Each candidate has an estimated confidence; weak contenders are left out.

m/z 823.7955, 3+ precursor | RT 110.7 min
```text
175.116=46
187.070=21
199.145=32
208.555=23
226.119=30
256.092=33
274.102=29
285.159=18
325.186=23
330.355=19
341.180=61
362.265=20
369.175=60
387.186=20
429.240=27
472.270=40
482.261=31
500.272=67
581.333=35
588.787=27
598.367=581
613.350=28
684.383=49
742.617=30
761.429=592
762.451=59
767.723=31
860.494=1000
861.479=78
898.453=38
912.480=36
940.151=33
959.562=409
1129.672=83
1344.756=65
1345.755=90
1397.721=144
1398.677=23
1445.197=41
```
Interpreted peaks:
y1+ +R: 175.116
y5+: 598.367
y6+ +Y: 761.429
y7+ +V: 860.494
y8+ +V: 959.562
y10+ +GL: 1129.672
y12+ +TN: 1344.756
b2+ +AD: 187.070
b3+ +S: 274.102
b4+ +I: 387.186
b5+ +L: 500.272
b6+ +L: 613.350
b7+ +A: 684.383
b14+: 1397.721
y5-NH3+: 581.333
b3-H2O+: 256.092
b4-H2O+: 369.175
b5-H2O+: 482.261
internal VV: 199.145
internal PQ: 226.119
internal PQV: 325.186
y12+ isotope: 1345.755
Sequence: ADSILLALDNVTNGLVVYPQVVR
Chance of being right: 0.99
PTMs: none | Precursor error: +0.3 ppm | Matched intensity: 85% | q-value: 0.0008 | Observed mass: 2468.365 Da | Residues the ladder does not order: A1-D2, L8-V11, T12-N13, P19-V22

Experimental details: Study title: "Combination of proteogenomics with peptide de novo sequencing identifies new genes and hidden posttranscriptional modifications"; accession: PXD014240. Sample organism: Sordaria macrospora. Sample conditions: strain: R19027 (wild type); genotype: wild type; genome: PRJNA391581; material: mycelium; time: 7 days; medium: BMM liquid medium; method: trypsin digestion, pH 8. Protease for the digest: trypsin.